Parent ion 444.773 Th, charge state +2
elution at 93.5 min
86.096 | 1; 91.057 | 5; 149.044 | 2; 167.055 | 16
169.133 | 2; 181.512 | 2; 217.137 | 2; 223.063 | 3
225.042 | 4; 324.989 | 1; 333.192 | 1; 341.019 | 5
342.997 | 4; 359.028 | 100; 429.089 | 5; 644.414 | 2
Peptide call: LMVVLWK [0.50]
Identified fragments:
mz,ion
217.14,a2
644.41,y5
333.19,y2
86.10,immonium L/I

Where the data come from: The sample analysed here came from Homo sapiens. Protease used: trypsin. Instrument used: Orbitrap Eclipse.